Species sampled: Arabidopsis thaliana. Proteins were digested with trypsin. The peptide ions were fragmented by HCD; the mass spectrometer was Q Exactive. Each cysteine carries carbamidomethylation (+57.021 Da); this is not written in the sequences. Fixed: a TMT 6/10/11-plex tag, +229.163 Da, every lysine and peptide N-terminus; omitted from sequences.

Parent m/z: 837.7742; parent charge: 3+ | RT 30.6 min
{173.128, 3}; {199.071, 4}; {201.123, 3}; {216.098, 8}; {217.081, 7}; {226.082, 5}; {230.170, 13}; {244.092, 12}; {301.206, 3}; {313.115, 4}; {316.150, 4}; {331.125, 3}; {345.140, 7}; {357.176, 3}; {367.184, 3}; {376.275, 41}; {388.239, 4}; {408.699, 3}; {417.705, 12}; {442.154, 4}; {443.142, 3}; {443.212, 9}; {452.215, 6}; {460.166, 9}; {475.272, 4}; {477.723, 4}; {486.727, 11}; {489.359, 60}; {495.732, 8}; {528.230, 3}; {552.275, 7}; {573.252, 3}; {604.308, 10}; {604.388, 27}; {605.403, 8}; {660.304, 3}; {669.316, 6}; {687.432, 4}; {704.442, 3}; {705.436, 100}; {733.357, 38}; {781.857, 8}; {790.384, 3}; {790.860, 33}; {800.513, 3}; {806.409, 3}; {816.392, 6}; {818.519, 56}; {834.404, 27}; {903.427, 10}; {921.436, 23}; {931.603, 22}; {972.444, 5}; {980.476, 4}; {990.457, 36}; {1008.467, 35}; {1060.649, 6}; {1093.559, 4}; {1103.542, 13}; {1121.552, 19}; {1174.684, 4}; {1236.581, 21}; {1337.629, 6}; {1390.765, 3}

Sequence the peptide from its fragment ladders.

A neutral mass of 2510.301 Da follows from the precursor at m/z 837.7742 with charge 3+.

With water plus a proton (19.018) as the starting point, the y ladder from the C-terminus reads:
y1 376.275: +357.257 = K(+229.16)
y2 489.359: +113.084 = L/I
y3 604.388: +115.029 = D
y4 705.436: +101.048 = T
y5 818.519: +113.083 = L/I
y6 931.603: +113.084 = L/I
y7 1060.649: +129.046 = E
y8 1174.684: +114.035 = N
y10 1390.765: +216.081 = a gap (could be D + T, or E + S, in either order)
Delta (MH+ - last y): 1120.54 = a gap, left open

Beginning at a proton (1.007), read the b ions from the N-terminus:
b1 301.206: +300.199 = A with the terminal +229.16
b2 388.239: +87.033 = S
b3 475.272: +87.033 = S
b4 604.308: +129.036 = E
b5 733.357: +129.049 = E
b6 834.404: +101.047 = T
b7 921.436: +87.032 = S
b8 1008.467: +87.031 = S
b9 1121.552: +113.085 = L/I
b10 1236.581: +115.029 = D
b11 1337.629: +101.048 = T

Matched to ASSEETSSIDTNELITDLK, 2510.301 Da calc. Note that the steps do not separate L from I.

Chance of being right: 99%
Assignments:
173.128  int(SI-CO)
199.071  int(SE-H2O)
201.123  int(SI)
216.098  int(TN)
217.081  int(SE)
226.082  int(NE-H2O)
230.170  tag ion
244.092  int(NE)
301.206  b(1)
313.115  int(DTN-H2O)
316.150  int(SID)
331.125  int(DTN)
345.140  int(TNE)
357.176  int(NEL)
376.275  y(1)
388.239  b(2)
460.166  int(DTNE)
475.272  b(3)
489.359  y(2)
604.308  b(4)
604.388  y(3)
705.436  y(4)
733.357  b(5)
800.513  y(5)-H2O
806.409  a(6)
816.392  b(6)-H2O
818.519  y(5)
834.404  b(6)
903.427  b(7)-H2O
921.436  b(7)
931.603  y(6)
980.476  a(8)
990.457  b(8)-H2O
1008.467  b(8)
1060.649  y(7)
1093.559  a(9)
1103.542  b(9)-H2O
1121.552  b(9)
1174.684  y(8)
1236.581  b(10)
1337.629  b(11)
1390.765  y(10)